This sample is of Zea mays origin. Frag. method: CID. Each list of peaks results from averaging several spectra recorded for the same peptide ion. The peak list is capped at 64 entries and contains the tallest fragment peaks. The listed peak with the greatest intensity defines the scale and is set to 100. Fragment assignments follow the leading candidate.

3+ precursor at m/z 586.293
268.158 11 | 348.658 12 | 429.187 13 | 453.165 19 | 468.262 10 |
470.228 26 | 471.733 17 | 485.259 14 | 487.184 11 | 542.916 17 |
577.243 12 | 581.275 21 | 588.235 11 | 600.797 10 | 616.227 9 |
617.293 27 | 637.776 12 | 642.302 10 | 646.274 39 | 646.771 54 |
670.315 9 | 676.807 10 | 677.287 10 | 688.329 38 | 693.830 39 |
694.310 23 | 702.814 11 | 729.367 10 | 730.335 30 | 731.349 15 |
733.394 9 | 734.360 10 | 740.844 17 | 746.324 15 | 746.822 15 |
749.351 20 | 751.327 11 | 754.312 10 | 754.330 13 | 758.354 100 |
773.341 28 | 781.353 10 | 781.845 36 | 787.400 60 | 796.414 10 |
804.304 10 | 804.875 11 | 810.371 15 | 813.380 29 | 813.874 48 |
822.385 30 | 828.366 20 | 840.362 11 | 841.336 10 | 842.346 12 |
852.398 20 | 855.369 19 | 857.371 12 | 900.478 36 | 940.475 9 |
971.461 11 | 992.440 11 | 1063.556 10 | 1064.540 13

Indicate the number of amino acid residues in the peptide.
Peptide length = 15 residues.

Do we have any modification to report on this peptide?
The answer is no.

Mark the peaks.
470.228: y4, 617.293: y5, 688.329: y6, 787.400: y7, 900.478: y8, 1063.556: y9, 600.797: y10(2+), 693.830: y12(2+), 758.354: y13(2+), 822.385: y14(2+), 694.310: b6, 857.371: b7, 429.187: b7(2+), 670.315: y6-H2O, 749.351: y13-H2O(2+), 813.380: y14-H2O(2+), 813.874: y14-NH3(2+), 677.287: b6-NH3, 453.165: internal-EGEH, 487.184: internal-GEHY

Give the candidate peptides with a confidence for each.
  LQEGEHYIVAFGHEK (very strong, 99%)

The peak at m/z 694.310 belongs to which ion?
The ion at m/z 694.310 is b6, corresponding to the first 6 residues (LQEGEH), charge 1+.

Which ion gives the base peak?
m/z 758.354 is y13(2+): the last 13 residues (EGEHYIVAFGHEK), charge 2+.

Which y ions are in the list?
y4, y5, y6, y7, y8, y9, y10, y12, y13 and y14.